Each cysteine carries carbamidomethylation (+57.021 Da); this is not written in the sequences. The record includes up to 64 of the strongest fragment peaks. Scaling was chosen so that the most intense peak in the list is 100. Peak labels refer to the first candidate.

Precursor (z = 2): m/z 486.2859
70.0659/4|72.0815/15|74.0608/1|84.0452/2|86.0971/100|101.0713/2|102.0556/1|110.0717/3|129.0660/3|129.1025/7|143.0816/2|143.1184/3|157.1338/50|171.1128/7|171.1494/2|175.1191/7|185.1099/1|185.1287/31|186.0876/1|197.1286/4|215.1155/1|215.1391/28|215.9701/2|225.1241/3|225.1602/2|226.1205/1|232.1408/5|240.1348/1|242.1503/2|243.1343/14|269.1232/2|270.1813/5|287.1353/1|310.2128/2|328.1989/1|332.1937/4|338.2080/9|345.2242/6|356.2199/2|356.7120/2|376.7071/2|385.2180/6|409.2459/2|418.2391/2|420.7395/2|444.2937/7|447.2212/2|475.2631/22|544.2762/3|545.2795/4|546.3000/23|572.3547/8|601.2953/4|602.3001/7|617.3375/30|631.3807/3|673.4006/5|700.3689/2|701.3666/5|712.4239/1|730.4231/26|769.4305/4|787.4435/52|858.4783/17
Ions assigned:
232.1408  y2+ +RG
345.2242  y3+ +L
444.2937  y4+ +V
572.3547  y5+ +Q
673.4006  y6+ +T
730.4231  y7+ +G
787.4435  y8+ +G
858.4783  y9+ +A
185.1287  b2+ +LA
242.1503  b3+ +G
215.1155  y2-NH3+
328.1989  y3-NH3+
356.7120  y7-H2O++
769.4305  y8-H2O+
385.2180  y8-H2O++
420.7395  y9-H2O++
157.1338  a2+
129.0660  int. AG
186.0876  int. AGG
269.1232  int. GTQ-H2O
287.1353  int. GTQ
72.0815  immonium V
74.0608  immonium T
84.0452  immonium Q-NH3
86.0971  immonium L/I
101.0713  immonium Q
Top candidate: LAGGTQVLRG
Certainty: almost certain, 99%
Matched intensity: 61%
Backbone bonds with an ion: 8 of 9
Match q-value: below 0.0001
Source protein: RDD domain-containing protein (FRAAL0013, Q0RUQ1)
Species: Frankia alni
Precursor neutral mass: 970.557 Da
Residues the ladder does not order: R9-G10

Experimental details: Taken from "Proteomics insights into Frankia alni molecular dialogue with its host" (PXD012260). Origin (species): Frankia alni ACN14a. Recorded for this sample: strain: ACN14a. The peptides result from digestion with trypsin. Data were collected on Q Exactive.